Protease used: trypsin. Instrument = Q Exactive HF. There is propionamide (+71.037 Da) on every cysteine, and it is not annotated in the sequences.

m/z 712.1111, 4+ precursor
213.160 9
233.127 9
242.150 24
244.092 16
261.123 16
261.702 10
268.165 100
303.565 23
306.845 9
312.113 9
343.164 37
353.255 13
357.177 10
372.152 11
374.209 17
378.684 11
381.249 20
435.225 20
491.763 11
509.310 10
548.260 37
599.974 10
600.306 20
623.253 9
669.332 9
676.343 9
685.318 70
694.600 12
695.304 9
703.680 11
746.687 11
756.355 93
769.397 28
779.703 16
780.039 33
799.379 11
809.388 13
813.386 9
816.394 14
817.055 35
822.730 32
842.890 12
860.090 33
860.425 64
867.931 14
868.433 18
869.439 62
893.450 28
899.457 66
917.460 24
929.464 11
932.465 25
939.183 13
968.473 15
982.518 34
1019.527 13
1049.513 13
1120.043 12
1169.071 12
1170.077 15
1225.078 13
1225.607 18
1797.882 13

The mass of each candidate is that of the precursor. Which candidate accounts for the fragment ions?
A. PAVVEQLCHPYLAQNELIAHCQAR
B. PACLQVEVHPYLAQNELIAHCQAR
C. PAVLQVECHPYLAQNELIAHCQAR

C, peptide PAVLQVECHPYLAQNELIAHCQAR. Matched ions (b and y): 20 for A, 17 for B and 25 for C.

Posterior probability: 99%
Interpreted peaks: {"y3 +QAR": 374.209, "y4 +C": 548.260, "y5 +H": 685.318, "y5++": 343.164, "y6 +A": 756.355, "y6++": 378.684, "y7 +I": 869.439, "y7++": 435.225, "y8 +L": 982.518, "y8++": 491.763, "y10 +NE": 1225.607, "y13++ +LAQ": 769.397, "y15 +PY": 1797.882, "y15++": 899.457, "y15+++": 599.974, "y17+++ +CH": 703.680, "y18+++ +E": 746.687, "y19++ +V": 1169.071, "y19+++": 779.703, "y21+++ +LQ": 860.090, "b3 +PAV": 268.165, "b4 +L": 381.249, "b5 +Q": 509.310, "b15++": 867.931, "b16++ +E": 932.465, "b8-H2O": 893.450, "a4": 353.255, "VL internal": 213.160, "PY-CO internal": 233.127, "LQ internal": 242.150, "NE internal": 244.092, "PY internal": 261.123, "CH internal": 312.113, "QVE internal": 357.177, "QNE internal": 372.152, "y15+++ isotope": 600.306, "y19+++ isotope": 780.039, "y21+++ isotope": 860.425, "b15++ isotope": 868.433}